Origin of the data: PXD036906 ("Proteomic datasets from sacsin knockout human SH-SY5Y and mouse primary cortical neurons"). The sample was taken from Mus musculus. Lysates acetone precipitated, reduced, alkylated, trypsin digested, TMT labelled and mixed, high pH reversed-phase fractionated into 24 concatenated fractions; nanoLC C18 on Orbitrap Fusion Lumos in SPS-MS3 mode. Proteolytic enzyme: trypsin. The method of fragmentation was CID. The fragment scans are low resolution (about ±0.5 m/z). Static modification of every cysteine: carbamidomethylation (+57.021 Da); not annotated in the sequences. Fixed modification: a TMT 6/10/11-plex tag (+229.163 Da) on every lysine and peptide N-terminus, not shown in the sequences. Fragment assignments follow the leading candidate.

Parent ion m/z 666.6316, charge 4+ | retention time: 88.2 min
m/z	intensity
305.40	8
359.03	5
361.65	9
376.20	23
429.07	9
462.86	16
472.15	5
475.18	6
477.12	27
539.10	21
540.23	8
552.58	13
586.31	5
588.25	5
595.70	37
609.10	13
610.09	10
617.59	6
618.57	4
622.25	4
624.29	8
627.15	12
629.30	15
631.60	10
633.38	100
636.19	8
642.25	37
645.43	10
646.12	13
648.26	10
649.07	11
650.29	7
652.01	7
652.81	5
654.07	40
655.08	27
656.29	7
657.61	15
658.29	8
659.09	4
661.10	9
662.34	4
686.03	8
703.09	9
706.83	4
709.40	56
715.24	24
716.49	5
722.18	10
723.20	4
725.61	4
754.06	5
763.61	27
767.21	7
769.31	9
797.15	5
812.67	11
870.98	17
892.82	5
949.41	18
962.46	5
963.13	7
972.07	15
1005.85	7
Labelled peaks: 376.20 y1 +K | 539.10 y2 +Y | 654.07 y3 +D | 767.21 y4 +I | 472.15 b2 +EI | 609.10 b3 +H | 722.18 b4 +L | 361.65 b4^2 | 715.24 b7^2 +W(ox)FK | 636.19 y3-18 | 540.23 y2+i | 723.20 b4+i
Peptide: EIHLW(ox)FKPEELIDYK [strong]
Formula: C119[13C]12H198N23[15N]3O32
Calculated monoisotopic mass: 2662.4979 Da
Precursor error: -0.2 ppm
Intensity explained: 20%
Bond coverage: 8 of 14
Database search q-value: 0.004
Observed mass: 2662.497 Da
Order not fixed by the main ion series: E1-I2, W5-K7, P8-L11